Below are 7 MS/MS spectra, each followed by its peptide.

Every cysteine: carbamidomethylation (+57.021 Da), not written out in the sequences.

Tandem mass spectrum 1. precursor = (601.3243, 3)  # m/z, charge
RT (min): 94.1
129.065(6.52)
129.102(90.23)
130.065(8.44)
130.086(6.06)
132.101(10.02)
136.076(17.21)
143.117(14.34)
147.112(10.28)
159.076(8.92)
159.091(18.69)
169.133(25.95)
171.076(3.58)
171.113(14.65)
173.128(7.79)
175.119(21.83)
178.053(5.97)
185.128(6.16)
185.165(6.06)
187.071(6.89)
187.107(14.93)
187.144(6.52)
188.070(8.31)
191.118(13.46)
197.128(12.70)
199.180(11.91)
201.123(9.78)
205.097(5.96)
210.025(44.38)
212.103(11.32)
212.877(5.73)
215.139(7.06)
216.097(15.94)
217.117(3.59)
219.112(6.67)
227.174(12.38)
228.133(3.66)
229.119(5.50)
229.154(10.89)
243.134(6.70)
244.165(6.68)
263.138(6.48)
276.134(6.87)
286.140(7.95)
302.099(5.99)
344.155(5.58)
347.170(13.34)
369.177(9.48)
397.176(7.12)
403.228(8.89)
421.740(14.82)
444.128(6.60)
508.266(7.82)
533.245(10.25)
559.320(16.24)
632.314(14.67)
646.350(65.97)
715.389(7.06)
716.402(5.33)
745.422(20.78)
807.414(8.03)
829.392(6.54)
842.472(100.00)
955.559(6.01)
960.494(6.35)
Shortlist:
1. AFQWVSQLPVSGVLDR	99%
Peak identities: {"175.119": "y1", "403.228": "y3", "559.320": "y5", "646.350": "y6", "745.422": "y7", "842.472": "y8", "421.740": "y8²⁺", "955.559": "y9", "219.112": "b2", "347.170": "b3", "533.245": "b4", "632.314": "b5", "960.494": "b8", "829.392": "b7-H2O", "191.118": "a2", "159.091": "imm(W)"}

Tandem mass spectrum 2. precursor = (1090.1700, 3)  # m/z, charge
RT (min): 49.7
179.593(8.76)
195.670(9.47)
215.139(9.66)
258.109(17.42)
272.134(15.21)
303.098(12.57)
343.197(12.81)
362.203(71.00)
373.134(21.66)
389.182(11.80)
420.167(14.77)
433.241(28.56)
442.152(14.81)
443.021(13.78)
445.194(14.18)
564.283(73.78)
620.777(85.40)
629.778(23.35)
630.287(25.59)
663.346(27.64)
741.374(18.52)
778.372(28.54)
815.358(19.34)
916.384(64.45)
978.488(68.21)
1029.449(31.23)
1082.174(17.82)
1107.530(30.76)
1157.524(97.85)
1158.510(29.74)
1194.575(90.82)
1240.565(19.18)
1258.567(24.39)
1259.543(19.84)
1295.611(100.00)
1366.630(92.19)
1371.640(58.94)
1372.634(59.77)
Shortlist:
1. DRPSESDELQTIQEDSAATSESLDVMASQK isolated at M+1	85%
2. something else	15%
Peak identities: {"362.203": "y3", "433.241": "y4", "564.283": "y5", "663.346": "y6", "778.372": "y7", "978.488": "y9", "1107.530": "y10", "1194.575": "y11", "1295.611": "y12", "1366.630": "y13", "272.134": "b2", "1029.449": "b9", "1157.524": "b10", "1258.567": "b11", "629.778": "b11²⁺", "1371.640": "b12", "1240.565": "b11-H2O", "620.777": "b11-H2O²⁺", "215.139": "int. TI", "258.109": "int. QE", "343.197": "int. LQT", "373.134": "int. QED", "389.182": "int. VMAS", "445.194": "int. SDEL", "1372.634": "b12 13C"}

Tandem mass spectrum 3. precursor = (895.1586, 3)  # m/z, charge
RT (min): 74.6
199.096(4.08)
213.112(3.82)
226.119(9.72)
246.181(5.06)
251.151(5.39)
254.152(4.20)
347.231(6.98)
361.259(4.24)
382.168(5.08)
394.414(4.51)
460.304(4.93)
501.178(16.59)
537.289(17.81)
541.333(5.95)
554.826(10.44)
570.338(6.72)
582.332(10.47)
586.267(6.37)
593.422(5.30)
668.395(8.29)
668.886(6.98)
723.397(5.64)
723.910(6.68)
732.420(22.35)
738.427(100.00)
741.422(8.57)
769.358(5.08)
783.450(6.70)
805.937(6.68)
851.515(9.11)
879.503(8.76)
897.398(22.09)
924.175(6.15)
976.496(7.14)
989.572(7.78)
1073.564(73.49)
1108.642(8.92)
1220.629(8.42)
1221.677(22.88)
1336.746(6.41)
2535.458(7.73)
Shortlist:
1. KLSQERPGVLLNQFPCENLLTVK	90%
Peak identities: {"246.181": "y2", "347.231": "y3", "460.304": "y4", "976.496": "y8", "1073.564": "y9", "537.289": "y9²⁺", "1220.629": "y10", "1108.642": "b10", "554.826": "b10²⁺", "668.395": "b12²⁺", "732.420": "b13²⁺", "723.910": "b13-NH3²⁺", "254.152": "int. PGV", "501.178": "int. PCEN"}

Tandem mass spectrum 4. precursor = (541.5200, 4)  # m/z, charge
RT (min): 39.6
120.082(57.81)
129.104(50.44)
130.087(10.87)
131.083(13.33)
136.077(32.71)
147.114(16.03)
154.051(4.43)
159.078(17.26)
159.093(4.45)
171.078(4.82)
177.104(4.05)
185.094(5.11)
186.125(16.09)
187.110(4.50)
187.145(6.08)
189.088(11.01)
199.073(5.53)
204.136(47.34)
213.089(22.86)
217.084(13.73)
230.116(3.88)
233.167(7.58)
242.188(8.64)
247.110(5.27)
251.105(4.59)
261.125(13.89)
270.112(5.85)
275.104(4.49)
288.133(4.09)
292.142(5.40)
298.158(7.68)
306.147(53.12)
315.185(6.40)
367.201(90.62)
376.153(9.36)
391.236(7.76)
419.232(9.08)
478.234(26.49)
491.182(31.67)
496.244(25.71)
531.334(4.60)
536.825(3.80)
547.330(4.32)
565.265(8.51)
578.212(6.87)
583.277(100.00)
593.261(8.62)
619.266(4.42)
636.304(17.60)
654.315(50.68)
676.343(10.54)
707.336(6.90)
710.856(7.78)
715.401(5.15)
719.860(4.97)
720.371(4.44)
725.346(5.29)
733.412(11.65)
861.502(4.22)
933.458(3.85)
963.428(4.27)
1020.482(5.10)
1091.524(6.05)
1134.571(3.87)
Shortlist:
1. TGFLKWKPDYDSAASEYGK	99%
Peak identities: {"147.114": "y1", "204.136": "y2", "367.201": "y3", "496.244": "y4", "583.277": "y5", "292.142": "y5²⁺", "654.315": "y6", "725.346": "y7", "159.078": "b2", "306.147": "b3", "419.232": "b4", "547.330": "b5", "733.412": "b6", "861.502": "b7", "676.343": "b11²⁺", "719.860": "b12²⁺", "129.104": "y1-H2O", "130.087": "y1-NH3", "186.125": "y2-H2O", "187.110": "y2-NH3", "478.234": "y4-H2O", "565.265": "y5-H2O", "636.304": "y6-H2O", "707.336": "y7-H2O", "288.133": "b3-H2O", "715.401": "b6-H2O", "710.856": "b12-H2O²⁺", "131.083": "a2", "391.236": "a4", "185.094": "int. PD-CO", "189.088": "int. SE-CO", "199.073": "int. SE-H2O", "213.089": "int. PD", "217.084": "int. SE", "230.116": "int. SAA", "242.188": "int. LK", "315.185": "int. KW", "376.153": "int. PDY", "491.182": "int. PDYD", "578.212": "int. PDYDS", "120.082": "imm(F)", "136.077": "imm(Y)", "159.093": "imm(W)"}

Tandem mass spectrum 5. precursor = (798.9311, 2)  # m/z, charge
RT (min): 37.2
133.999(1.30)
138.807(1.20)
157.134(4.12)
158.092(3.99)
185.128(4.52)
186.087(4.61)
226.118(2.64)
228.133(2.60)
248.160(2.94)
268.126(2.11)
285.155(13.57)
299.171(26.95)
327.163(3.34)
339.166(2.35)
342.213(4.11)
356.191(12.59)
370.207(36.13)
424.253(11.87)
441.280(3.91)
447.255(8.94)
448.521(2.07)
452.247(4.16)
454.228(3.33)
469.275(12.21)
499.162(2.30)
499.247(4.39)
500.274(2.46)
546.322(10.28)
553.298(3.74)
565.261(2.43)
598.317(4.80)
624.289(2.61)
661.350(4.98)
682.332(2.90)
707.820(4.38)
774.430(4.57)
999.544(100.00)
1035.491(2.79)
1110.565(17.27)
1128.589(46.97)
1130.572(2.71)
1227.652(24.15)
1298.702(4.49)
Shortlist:
1. ALNAVQ(+0.98)PQLDVQATK	99%
Peak identities: {"248.160": "y2", "447.255": "y4", "546.322": "y5", "661.350": "y6", "774.430": "y7", "999.544": "y9", "500.274": "y9²⁺", "1128.589": "y10", "1227.652": "y11", "1298.702": "y12", "185.128": "b2", "299.171": "b3", "370.207": "b4", "469.275": "b5", "598.317": "b6", "1110.565": "y10-H2O", "452.247": "b5-NH3", "157.134": "a2", "342.213": "a4", "441.280": "a5", "158.092": "int. NA-CO", "186.087": "int. NA", "226.118": "int. PQ", "228.133": "int. LN", "285.155": "int. NAV", "454.228": "int. VQ(+0.98)PQ", "553.298": "int. PQLDV"}

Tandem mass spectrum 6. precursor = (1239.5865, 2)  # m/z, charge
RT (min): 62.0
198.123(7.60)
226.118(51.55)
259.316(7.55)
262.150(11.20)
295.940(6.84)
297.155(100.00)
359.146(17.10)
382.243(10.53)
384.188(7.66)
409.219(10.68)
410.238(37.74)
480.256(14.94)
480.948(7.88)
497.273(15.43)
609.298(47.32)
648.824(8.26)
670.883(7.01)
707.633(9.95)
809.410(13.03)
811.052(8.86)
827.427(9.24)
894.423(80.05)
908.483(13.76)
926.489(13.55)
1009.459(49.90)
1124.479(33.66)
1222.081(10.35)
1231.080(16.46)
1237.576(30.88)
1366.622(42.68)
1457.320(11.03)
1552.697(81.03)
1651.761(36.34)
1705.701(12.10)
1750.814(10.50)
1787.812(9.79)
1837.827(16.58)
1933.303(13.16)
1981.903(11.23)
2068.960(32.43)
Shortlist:
1. PQALSGSSVVWELDDGLDEAFSR	90%
Peak identities: {"262.150": "y2", "409.219": "y3", "480.256": "y4", "609.298": "y5", "894.423": "y8", "1009.459": "y9", "1124.479": "y10", "1237.576": "y11", "1366.622": "y12", "1552.697": "y13", "1651.761": "y14", "1750.814": "y15", "1837.827": "y16", "1981.903": "y18", "2068.960": "y19", "226.118": "b2", "297.155": "b3", "410.238": "b4", "497.273": "b5", "827.427": "b9", "926.489": "b10", "809.410": "b9-H2O", "908.483": "b10-H2O", "198.123": "a2", "382.243": "a4", "1231.080": "parent-NH3²⁺"}

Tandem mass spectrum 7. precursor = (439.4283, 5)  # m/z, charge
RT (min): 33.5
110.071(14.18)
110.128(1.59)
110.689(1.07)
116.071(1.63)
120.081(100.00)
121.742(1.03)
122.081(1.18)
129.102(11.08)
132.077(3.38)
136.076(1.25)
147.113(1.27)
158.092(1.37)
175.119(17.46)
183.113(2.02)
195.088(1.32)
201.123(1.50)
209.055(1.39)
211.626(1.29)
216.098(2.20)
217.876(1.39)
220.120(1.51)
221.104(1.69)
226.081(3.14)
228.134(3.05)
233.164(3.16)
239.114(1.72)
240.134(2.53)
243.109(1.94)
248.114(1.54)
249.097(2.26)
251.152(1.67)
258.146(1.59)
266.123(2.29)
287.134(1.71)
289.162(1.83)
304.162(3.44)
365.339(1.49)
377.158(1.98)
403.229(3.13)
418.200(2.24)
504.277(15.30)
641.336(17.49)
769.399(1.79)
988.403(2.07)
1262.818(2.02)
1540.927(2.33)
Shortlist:
1. EKQQHLSQAFINQHTVER	90%
Peak identities: {"175.119": "y1", "304.162": "y2", "403.229": "y3", "504.277": "y4", "641.336": "y5", "769.399": "y6", "258.146": "b2", "158.092": "y1-NH3", "287.134": "y2-NH3", "240.134": "b2-H2O", "183.113": "int. LS-H2O", "201.123": "int. LS", "216.098": "int. SQ", "221.104": "int. HT-H2O", "228.134": "int. IN", "239.114": "int. HT", "243.109": "int. NQ", "251.152": "int. HL", "266.123": "int. QH", "110.071": "imm(H)", "120.081": "imm(F)"}

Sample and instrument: Organism: Homo sapiens. Peptides were generated by digestion with trypsin. Method used for fragmentation: HCD.